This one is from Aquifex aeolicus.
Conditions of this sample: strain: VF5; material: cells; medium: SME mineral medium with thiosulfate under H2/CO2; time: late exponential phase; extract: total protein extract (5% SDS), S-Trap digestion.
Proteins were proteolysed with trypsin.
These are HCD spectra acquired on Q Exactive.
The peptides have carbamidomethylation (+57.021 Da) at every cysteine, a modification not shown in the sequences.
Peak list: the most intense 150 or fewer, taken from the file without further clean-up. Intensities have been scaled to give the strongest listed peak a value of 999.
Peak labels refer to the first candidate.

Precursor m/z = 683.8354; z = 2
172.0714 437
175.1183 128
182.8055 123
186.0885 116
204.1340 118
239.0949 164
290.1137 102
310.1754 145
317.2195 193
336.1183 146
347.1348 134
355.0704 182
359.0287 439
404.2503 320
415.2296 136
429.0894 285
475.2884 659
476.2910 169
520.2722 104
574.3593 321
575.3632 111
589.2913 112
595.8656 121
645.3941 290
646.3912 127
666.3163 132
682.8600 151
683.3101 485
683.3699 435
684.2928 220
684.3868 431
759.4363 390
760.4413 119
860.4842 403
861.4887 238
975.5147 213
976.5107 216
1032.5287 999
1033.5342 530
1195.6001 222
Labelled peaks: y3 317.2195; y4 404.2503; y5 475.2884; y6 574.3593; y7 645.3941; y8 759.4363; y9 860.4842; y10 975.5147; y11 1032.5287; y12 1195.6001; b2 172.0714; y12-H2O 2+ 589.2913; NA internal 186.0885; YGD internal 336.1183; y5 iso1 476.2910; y6 iso1 575.3632; y8 iso1 760.4413; y9 iso1 861.4887; y10 iso1 976.5107; y11 iso1 1033.5342
First choice: GNYGDTNAVASGLK (confidence 0.99)
Modifications: none; Formula: C57H91N17O22; Monoisotopic mass: 1365.6525 Da; Matched intensity: 60%; Cleavages seen: 10 of 13; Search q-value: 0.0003; Protein's organism: Aquifex aeolicus; Termini: one end was not made by the enzyme